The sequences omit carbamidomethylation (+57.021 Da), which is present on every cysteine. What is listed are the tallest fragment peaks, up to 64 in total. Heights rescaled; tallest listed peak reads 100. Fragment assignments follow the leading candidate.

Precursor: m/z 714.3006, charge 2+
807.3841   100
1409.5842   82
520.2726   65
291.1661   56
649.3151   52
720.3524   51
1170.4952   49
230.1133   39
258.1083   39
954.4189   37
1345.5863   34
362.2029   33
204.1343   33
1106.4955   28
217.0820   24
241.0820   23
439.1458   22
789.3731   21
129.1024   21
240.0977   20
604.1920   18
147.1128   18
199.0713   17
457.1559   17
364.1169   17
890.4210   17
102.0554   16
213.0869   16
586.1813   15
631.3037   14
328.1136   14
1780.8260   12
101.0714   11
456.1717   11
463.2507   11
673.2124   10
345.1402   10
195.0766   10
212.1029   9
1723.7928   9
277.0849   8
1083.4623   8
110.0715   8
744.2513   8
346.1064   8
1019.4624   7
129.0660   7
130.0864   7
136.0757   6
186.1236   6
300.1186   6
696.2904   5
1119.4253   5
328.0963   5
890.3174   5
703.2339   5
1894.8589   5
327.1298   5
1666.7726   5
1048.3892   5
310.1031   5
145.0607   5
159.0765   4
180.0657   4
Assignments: 101.0714 [a1] | 102.0554 [immonium E] | 129.1024 [y1-H2O] | 130.0864 [y1-NH3] | 145.0607 [int SG] | 147.1128 [y1] | 159.0765 [int SA] | 186.1236 [y2-H2O] | 199.0713 [int ES-H2O] | 204.1343 [y2] | 217.0820 [int ES] | 230.1133 [a2] | 240.0977 [b2-H2O] | 241.0820 [b2-NH3] | 258.1083 [b2] | 277.0849 [int EM(ox)] | 291.1661 [y3] | 327.1298 [b3-H2O] | 328.1136 [b3-NH3] | 345.1402 [b3] | 346.1064 [int SEM(ox)-H2O] | 362.2029 [y4] | 364.1169 [int SEM(ox)] | 456.1717 [b4-H2O] | 457.1559 [b4-NH3] | 463.2507 [y5] | 520.2726 [y6] | 604.1920 [b5-NH3] | 631.3037 [y7-H2O] | 649.3151 [y7] | 720.3524 [y8] | 789.3731 [y9-H2O] | 807.3841 [y9] | 890.3174 [b8-H2O] | 890.4210 [y10-CH4SO] | 954.4189 [y10] | 1019.4624 [y11-CH4SO] | 1048.3892 [b10-H2O] | 1083.4623 [y11] | 1106.4955 [y12-CH4SO] | 1119.4253 [b11-H2O] | 1170.4952 [y12]
Best candidate: QESEM(ox)SAEGTASGK
Reliability: 0.99
Close rivals: -
Modifications: oxidation on M5 | Calculated mass: 1426.5882 Da | Precursor error: -1.1 ppm | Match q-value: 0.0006 | From protein: Guanine nucleotide-binding protein subunit beta-like protein (LOC104227796, A0A1U7WMC0) | Protein positions: 278-291 | Precursor neutral mass: 1426.587 Da | Residues the ladder does not order: Q1-E2

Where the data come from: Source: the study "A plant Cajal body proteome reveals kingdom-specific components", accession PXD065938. The sample analysed here came from Nicotiana benthamiana. Experimental condition: material: leaf; extract: streptavidin-enriched biotinylated proteins; treatment: biotin labelling; method: Q Exactive HF, top7; pooled peak list. Proteolytic enzyme: trypsin. Fragment m/z values are singly charged equivalents where a charge could be assigned, and as recorded otherwise.